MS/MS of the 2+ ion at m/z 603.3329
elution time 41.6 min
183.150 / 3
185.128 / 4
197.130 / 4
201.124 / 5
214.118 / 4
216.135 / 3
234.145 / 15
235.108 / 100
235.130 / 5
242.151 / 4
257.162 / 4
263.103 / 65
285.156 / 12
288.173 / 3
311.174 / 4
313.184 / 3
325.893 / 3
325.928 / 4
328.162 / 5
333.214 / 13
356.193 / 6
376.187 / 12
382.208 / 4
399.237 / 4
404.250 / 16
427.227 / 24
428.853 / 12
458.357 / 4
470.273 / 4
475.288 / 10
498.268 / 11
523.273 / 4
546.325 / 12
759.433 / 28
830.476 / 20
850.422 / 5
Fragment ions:
y2	234.15
y3	333.21
y4	404.25
y5	475.29
y6	546.33
y9	759.43
y10	830.48
b2	263.10
b3	376.19
y2-H2O	216.14
a2	235.11
int. LA	185.13
int. GGV	214.12
int. LAG	242.15
int. AGGV	285.16
What it could be:
1) DFLAGGVAAAVSK, 99%
Elemental formula: C54H88N14O17
Theoretical neutral mass: 1204.6452 Da
Share of listed intensity explained: 72%
From protein: ADP/ATP translocase 1 (SLC25A4, P12235)
Protein positions: 11-23
Neutral mass: 1204.651 Da
Residues the ladder does not order: D1-F2, G5-V7, S12-K13

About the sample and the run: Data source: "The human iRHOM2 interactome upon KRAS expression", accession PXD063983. Sample source (organism): Homo sapiens. For digestion, trypsin was used. Instrument: Q Exactive; fragmentation: HCD.